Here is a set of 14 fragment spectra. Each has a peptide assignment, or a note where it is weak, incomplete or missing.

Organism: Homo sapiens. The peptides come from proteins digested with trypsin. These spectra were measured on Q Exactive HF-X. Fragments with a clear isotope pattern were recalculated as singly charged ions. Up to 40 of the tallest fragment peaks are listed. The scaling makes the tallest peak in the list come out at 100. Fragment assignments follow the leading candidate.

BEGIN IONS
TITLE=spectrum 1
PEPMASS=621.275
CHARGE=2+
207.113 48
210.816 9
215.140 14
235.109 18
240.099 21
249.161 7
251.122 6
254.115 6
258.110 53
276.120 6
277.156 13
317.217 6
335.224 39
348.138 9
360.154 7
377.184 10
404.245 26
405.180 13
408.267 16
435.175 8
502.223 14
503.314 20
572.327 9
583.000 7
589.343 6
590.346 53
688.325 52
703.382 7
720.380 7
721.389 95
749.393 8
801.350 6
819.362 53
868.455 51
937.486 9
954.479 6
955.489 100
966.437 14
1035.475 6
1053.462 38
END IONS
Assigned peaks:
| m/z | ion |
|---|---|
| 955.489 | y9-H3PO4 |
| 721.389 | y7-H3PO4 |
| 590.346 | y6-H3PO4 |
| 819.362 | y7 |
| 258.110 | b3-H2O |
| 688.325 | y6 |
| 868.455 | y8-H3PO4 |
| 207.113 | internal SF-CO |
| 335.224 | y3 |
| 1053.462 | y9 |
| 404.245 | y4-H3PO4 |
| 503.314 | y5-H3PO4 |
| 235.109 | internal SF |
| 502.223 | y4 |
| 966.437 | y8 |
| 405.180 | b4-H2O |
| 276.120 | b3 |
| 801.350 | y7-H2O |
| 317.217 | y3-H2O |
Plausible peptides:
1. STSFMSVS[+79.9663]PSK[+4.0251]: 85%
2. STSFMSVSPS[+79.9663]K[+4.0251]: 15%
The site of the modification is ambiguous.

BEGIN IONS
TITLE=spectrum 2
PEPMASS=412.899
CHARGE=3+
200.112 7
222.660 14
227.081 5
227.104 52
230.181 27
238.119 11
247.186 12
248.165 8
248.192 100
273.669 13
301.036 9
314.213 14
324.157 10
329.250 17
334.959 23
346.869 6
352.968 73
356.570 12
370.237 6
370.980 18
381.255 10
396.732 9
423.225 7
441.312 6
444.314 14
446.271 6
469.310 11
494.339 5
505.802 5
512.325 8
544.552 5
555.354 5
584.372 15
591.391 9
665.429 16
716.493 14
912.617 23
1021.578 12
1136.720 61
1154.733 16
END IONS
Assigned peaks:
| m/z | ion |
|---|---|
| 248.192 | y2 |
| 227.104 | b2 |
| 230.181 | y2-H2O |
| 912.617 | y9-H3PO4 |
| 329.250 | y3-H2O |
| 584.372 | y6-H3PO4 |
| 444.314 | y4 |
| 222.660 | y4++ |
| 716.493 | y7-H3PO4 |
| 324.157 | b3 |
| 396.732 | b8-H3PO4++ |
| 423.225 | b4 |
| 446.271 | b9-H3PO4++ |
| 505.802 | y9++ |
Plausible peptides:
1. PEPVK[+4.0251]S[+79.9663]APVPK[+4.0251]: 99%

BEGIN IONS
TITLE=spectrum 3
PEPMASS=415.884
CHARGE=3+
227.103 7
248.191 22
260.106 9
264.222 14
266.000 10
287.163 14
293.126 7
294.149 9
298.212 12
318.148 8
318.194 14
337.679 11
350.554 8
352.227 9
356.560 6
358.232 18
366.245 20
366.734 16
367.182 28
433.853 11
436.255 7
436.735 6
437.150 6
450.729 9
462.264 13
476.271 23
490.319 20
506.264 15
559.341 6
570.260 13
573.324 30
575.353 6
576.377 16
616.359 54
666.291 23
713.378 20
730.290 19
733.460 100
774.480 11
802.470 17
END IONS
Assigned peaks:
| m/z | ion |
|---|---|
| 573.324 | y5 |
| 476.271 | y4 |
| 318.194 | y2 |
| 287.163 | y5++ |
| 462.264 | b4-H3PO4 |
| 575.353 | b5-H3PO4 |
Plausible peptides:
1. K[+4.0251]S[+79.9663]PYLPSAHR[+6.0201]: 55%

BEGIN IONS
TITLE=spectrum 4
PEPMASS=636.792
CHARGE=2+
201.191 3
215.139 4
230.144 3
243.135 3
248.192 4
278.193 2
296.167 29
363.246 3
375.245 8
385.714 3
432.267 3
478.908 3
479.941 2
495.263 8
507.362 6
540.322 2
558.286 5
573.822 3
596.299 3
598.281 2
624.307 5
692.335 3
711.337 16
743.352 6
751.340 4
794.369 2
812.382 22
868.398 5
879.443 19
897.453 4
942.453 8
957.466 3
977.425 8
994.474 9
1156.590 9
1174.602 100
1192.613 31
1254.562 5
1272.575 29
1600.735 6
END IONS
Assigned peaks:
| m/z | ion |
|---|---|
| 1272.575 | precursor |
| 296.167 | y2 |
| 879.443 | b8-H3PO4 |
| 994.474 | b9-H3PO4 |
| 977.425 | b8 |
| 743.352 | y6 |
| 363.246 | b3 |
| 432.267 | b4-H3PO4 |
Plausible peptides:
1. SIR[+6.0201]S[+79.9663]FANDDR[+6.0201]: 80%

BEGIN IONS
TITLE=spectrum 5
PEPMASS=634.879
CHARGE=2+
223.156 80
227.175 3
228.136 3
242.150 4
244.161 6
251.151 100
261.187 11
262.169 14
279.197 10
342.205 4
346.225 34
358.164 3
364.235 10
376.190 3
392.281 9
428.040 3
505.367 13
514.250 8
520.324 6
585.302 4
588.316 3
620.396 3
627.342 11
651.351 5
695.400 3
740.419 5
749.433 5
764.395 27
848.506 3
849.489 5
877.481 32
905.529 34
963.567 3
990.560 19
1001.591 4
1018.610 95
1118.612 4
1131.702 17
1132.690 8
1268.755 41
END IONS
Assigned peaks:
| m/z | ion |
|---|---|
| 251.151 | b2 |
| 1018.610 | y9 |
| 223.156 | a2 |
| 1268.755 | precursor |
| 905.529 | y8 |
| 346.225 | b3-H2O |
| 877.481 | b8 |
| 764.395 | b7 |
| 990.560 | b9 |
| 1131.702 | y10 |
| 262.169 | y2-NH3 |
| 505.367 | y4 |
| 261.187 | y2-H2O |
| 279.197 | y2 |
| 364.235 | b3 |
| 392.281 | y3 |
| 520.324 | b5 |
| 749.433 | y6 |
| 849.489 | a8 |
| 242.150 | internal LQ |
| 1001.591 | y9-NH3 |
| 1118.612 | b10 |
| 342.205 | internal DLL |
| 620.396 | y5 |
| 358.164 | internal EDL |
| 848.506 | y7 |
| 227.175 | internal LL |
Plausible peptides:
1. HLLGVEDLLQK[+4.0251]: 99%

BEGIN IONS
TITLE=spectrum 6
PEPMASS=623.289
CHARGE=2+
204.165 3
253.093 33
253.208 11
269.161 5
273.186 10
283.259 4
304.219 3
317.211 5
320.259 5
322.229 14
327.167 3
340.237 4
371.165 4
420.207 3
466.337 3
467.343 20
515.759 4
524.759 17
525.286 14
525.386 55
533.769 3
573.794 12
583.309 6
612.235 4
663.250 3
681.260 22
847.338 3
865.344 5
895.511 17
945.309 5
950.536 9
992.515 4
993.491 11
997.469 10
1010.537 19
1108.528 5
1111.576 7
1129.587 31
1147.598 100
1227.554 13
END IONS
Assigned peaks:
| m/z | ion |
|---|---|
| 253.093 | b2 |
| 681.260 | b7-H3PO4 |
| 467.343 | y4 |
| 1010.537 | y10-H3PO4 |
| 895.511 | y9-H3PO4 |
| 993.491 | y9 |
| 997.469 | b10-H3PO4 |
| 1108.528 | y10 |
| 865.344 | b9-H3PO4 |
| 317.211 | internal PSK[+4.0251] |
| 945.309 | b9-H2O |
| 612.235 | b6 |
| 283.259 | y2 |
Plausible peptides:
1. HDGTSNS[+79.9663]PSK[+4.0251]K[+4.0251]: 98%

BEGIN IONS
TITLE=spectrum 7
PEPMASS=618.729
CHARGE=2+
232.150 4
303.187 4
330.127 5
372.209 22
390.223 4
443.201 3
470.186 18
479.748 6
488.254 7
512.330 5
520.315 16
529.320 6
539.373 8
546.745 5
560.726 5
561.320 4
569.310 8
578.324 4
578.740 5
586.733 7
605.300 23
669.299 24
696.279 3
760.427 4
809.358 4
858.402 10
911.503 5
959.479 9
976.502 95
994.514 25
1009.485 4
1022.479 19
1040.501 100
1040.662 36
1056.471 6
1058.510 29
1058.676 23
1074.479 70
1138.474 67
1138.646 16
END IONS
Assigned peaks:
| m/z | ion |
|---|---|
| 669.299 | y5 |
| 605.300 | y5-CH4SO |
| 470.186 | b4-H3PO4 |
| 858.402 | b7-H3PO4 |
| 586.733 | precursor-CH4SO++ |
| 330.127 | b2 |
| 232.150 | b2-H3PO4 |
| 303.187 | b3-H3PO4 |
| 809.358 | y7-H3PO4 |
| 443.201 | y3 |
| 696.279 | b6-H3PO4 |
Plausible peptides:
1. R[+6.0201]S[+79.9663]AS[+79.9663]PER[+6.0201]M[+15.9949]D: 90%

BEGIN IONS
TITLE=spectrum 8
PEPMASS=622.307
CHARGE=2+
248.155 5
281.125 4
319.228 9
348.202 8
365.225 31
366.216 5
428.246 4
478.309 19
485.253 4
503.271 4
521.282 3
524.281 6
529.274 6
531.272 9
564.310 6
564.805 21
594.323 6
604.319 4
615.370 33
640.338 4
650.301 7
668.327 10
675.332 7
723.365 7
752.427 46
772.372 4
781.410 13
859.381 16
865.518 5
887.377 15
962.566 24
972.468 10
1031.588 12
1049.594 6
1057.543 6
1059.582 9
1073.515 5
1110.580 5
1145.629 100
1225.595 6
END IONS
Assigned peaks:
| m/z | ion |
|---|---|
| 319.228 | y3 |
| 503.271 | y5-H3PO4 |
Plausible peptides:
1. GPPTR[+6.0201]QDS[+79.9663]PAK[+4.0251]: 20%
2. GPPT[+79.9663]R[+6.0201]QDSPAK[+4.0251]: 10%
The site of the modification is ambiguous.

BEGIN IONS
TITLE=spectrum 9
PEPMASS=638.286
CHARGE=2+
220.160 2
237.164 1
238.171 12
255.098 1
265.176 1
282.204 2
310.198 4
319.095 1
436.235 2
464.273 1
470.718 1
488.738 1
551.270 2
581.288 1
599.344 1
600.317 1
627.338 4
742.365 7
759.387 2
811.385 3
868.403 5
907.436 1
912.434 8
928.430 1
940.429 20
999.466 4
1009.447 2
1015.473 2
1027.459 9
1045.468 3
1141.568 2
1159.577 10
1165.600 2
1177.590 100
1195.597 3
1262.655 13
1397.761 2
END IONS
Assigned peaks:
| m/z | ion |
|---|---|
| 940.429 | b8-H3PO4 |
| 238.171 | y2 |
| 1027.459 | b9-H3PO4 |
| 742.365 | b6 |
| 868.403 | y8-H3PO4 |
| 627.338 | b5 |
| 310.198 | b2 |
| 811.385 | b7-H3PO4 |
| 220.160 | y2-H2O |
| 1015.473 | y9-H3PO4 |
| 436.235 | y4-H3PO4 |
| 282.204 | a2 |
| 599.344 | a5 |
| 464.273 | b4 |
| 470.718 | b8-H3PO4++ |
Plausible peptides:
1. R[+6.0201]FPGYDS[+79.9663]ESK[+4.0251]: 99%

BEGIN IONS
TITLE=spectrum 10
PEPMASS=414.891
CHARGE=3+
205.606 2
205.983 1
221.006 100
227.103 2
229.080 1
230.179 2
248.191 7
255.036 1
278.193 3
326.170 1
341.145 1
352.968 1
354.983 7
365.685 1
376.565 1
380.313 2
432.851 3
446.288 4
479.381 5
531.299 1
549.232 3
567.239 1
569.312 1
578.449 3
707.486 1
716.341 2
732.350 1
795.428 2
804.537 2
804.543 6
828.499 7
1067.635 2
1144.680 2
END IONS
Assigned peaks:
| m/z | ion |
|---|---|
| 248.191 | y2 |
| 804.543 | y7 |
| 479.381 | y4 |
| 446.288 | y8++ |
| 578.449 | y5 |
| 230.179 | y2-H2O |
| 380.313 | y3 |
| 707.486 | y6 |
| 341.145 | b4-H3PO4 |
| 255.036 | b2 |
| 567.239 | b6-H3PO4 |
| 569.312 | y10-H2O++ |
Plausible peptides:
1. SS[+79.9663]PSPEVVK[+4.0251]PK[+4.0251]: 70%
2. S[+79.9663]SPSPEVVK[+4.0251]PK[+4.0251]: 25%
The site of the modification is ambiguous.

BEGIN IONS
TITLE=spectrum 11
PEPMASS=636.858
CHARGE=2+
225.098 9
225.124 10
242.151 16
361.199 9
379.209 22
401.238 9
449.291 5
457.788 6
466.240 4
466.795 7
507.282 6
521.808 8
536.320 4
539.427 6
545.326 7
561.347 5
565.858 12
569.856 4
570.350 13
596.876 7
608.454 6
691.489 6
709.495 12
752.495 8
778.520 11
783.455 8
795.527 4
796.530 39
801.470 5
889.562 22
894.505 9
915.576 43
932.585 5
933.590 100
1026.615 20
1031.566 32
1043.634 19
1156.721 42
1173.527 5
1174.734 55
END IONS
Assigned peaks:
| m/z | ion |
|---|---|
| 933.590 | y8-H3PO4 |
| 796.530 | y7-H3PO4 |
| 1031.566 | y8 |
| 379.209 | b3 |
| 242.151 | b2 |
| 709.495 | y6-H3PO4 |
| 225.124 | b2-NH3 |
| 225.098 | internal HS |
| 894.505 | y7 |
| 361.199 | b3-H2O |
| 507.282 | y8-H2O++ |
| 539.427 | y4 |
| 608.454 | y5-H3PO4 |
| 466.240 | b4 |
Plausible peptides:
1. LQHSTS[+79.9663]ILR[+6.0201]K[+4.0251]: 65%
2. LQHST[+79.9663]SILR[+6.0201]K[+4.0251]: 10%
The site of the modification is ambiguous.

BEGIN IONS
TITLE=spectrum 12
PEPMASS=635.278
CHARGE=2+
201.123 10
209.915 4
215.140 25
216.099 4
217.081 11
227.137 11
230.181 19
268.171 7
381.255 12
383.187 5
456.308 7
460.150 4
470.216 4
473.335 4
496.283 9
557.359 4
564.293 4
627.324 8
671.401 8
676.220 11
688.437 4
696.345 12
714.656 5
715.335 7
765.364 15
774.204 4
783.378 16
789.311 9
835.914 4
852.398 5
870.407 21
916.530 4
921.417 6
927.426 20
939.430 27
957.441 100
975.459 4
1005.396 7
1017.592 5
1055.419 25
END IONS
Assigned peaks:
| m/z | ion |
|---|---|
| 957.441 | y9-H3PO4 |
| 1055.419 | y9 |
| 215.140 | b2 |
| 870.407 | y8-H3PO4 |
| 783.378 | y7-H3PO4 |
| 381.255 | y3 |
| 696.345 | y6-H3PO4 |
| 201.123 | internal LS |
| 496.283 | y4 |
| 627.324 | y5 |
| 268.171 | y2 |
Plausible peptides:
1. TLSSSS[+79.9663]MDLSR[+6.0201]: 85%
2. TLSSS[+79.9663]SMDLSR[+6.0201]: 15%
The site of the modification is ambiguous.

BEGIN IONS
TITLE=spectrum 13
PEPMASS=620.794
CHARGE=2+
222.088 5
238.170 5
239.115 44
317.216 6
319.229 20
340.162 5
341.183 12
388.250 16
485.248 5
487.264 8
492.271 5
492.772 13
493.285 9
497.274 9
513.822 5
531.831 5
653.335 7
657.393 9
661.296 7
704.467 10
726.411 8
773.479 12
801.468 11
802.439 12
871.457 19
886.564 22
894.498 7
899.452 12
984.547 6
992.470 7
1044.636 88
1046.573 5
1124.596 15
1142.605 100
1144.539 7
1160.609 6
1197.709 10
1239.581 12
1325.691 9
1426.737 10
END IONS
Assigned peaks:
| m/z | ion |
|---|---|
| 319.229 | y3 |
| 871.457 | y8-H3PO4 |
| 388.250 | y4-H3PO4 |
| 492.772 | y9-H3PO4++ |
| 802.439 | y7 |
| 341.183 | b4-H3PO4 |
| 704.467 | y7-H3PO4 |
| 657.393 | b7-H3PO4 |
| 992.470 | b10-H3PO4 |
| 984.547 | y9-H3PO4 |
Plausible peptides:
1. SALS[+79.9663]PSK[+4.0251]S[+79.9663]PAK[+4.0251]: 95%

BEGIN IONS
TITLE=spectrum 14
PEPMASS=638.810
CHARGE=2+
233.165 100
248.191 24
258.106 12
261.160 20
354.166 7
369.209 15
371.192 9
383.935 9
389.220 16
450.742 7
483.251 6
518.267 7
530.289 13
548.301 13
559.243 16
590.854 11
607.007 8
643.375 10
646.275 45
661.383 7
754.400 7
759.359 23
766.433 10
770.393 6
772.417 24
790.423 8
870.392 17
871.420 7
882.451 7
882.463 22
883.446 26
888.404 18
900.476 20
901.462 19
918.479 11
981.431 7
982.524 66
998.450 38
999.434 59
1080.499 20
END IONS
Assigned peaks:
| m/z | ion |
|---|---|
| 233.165 | a2 |
| 999.434 | y9-NH3 |
| 646.275 | y6 |
| 998.450 | y9-H2O |
| 248.191 | y2 |
| 759.359 | y7 |
| 261.160 | b2 |
| 888.404 | y8 |
| 870.392 | y8-H2O |
| 389.220 | b3 |
| 559.243 | y5 |
| 548.301 | y6-H3PO4 |
| 918.479 | y9-H3PO4 |
| 371.192 | internal IQE |
| 790.423 | y8-H3PO4 |
| 518.267 | b4 |
| 661.383 | y7-H3PO4 |
Plausible peptides:
1. FIQELSGSS[+79.9663]PK[+4.0251]: 85%
2. FIQELSGS[+79.9663]SPK[+4.0251]: 15%
The site of the modification is ambiguous.